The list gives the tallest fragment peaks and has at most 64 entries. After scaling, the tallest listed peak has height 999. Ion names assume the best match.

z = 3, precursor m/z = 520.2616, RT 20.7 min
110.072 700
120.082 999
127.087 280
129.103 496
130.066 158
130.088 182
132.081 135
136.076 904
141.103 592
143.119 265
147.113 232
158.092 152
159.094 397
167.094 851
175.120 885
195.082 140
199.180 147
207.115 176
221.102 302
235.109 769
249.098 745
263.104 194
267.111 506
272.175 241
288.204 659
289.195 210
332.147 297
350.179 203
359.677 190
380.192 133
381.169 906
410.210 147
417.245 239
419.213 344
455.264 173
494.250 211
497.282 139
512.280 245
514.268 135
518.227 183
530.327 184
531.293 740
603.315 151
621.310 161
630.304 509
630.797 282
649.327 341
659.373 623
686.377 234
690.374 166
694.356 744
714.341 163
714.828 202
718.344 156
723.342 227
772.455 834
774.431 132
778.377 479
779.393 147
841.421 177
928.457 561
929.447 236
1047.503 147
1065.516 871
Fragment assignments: 175.12: y1; 288.20: y2; 417.25: y3; 531.29: y4; 694.36: y5; 841.42: y6; 928.46: y7; 1065.52: y8; 630.30: y9++; 723.34: y10++; 494.25: b3; 718.34: b5; 359.68: b5++; 158.09: y1-NH3; 514.27: y4-NH3; 1047.50: y8-H2O; 714.34: y10-H2O++; 714.83: y10-NH3++; 272.18: a2; 207.12: int. SF-CO; 235.11: int. SF; 332.15: int. H(+57.02)H; 381.17: int. WH(+57.02); 518.23: int. WH(+57.02)H; 110.07: immonium H; 120.08: immonium F; 136.08: immonium Y; 159.09: immonium W
Best match: IWH(+57.02)HSFYNELR
Reliability: 0.85
Alternative assignments: none found
Chemical formula: C73H99N21O18
Error: +9.8 ppm
Explained intensity: 54%
Bonds covered: 10 of 10
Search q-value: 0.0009
Measured neutral mass: 1557.763 Da
Order not fixed by the main ion series: none

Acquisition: The sample material stems from Homo sapiens. Sample conditions: material: kidney biopsy, formalin-fixed paraffin-embedded; clinical group: focal segmental glomerulosclerosis (children). The digesting enzyme was trypsin. Instrument and fragmentation method: Q Exactive HF, HCD.